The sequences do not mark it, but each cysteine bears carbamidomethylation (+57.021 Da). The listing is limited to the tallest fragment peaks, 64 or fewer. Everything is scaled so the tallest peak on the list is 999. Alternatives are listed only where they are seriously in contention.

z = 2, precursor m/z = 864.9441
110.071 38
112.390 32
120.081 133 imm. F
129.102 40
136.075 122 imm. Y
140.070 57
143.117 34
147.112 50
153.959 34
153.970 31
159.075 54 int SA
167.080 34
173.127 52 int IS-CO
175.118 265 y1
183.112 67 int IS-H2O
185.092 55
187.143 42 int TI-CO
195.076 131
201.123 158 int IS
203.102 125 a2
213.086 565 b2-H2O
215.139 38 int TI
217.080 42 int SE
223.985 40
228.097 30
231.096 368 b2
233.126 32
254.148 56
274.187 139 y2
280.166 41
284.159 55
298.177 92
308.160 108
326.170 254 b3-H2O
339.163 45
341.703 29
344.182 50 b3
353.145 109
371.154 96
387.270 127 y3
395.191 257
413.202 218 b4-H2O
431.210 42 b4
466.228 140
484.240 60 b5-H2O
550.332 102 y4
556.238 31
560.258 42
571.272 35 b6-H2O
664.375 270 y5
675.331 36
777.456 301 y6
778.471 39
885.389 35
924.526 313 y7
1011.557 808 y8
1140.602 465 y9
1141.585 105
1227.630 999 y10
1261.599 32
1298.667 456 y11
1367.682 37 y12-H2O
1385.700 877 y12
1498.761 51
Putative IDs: {"ETISASESFINYLVR": "99%"}
Modifications: none; Molecular formula: C77H121N19O26; Monoisotopic mass: 1727.8730 Da; Mass error: +0.4 ppm; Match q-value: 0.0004; Residues the ladder does not order: E1-T2

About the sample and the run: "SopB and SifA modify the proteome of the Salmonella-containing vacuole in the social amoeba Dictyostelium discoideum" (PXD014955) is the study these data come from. Species listed for the study: Dictyostelium discoideum and Salmonella enterica subsp. enterica serovar Typhimurium str. 14028S. Vacuole-enriched fractions run on NuPAGE 4-12% gel, each lane cut into 10 slices, reduced, alkylated, in-gel trypsin digestion, C18 desalting; nano-LC (EASY-nLC 1000, 15 cm C18, 30 min gradient) on Q Exactive Plus, DDA top-10 HCD. Proteolytic enzyme: trypsin. Precursor fragmentation: HCD.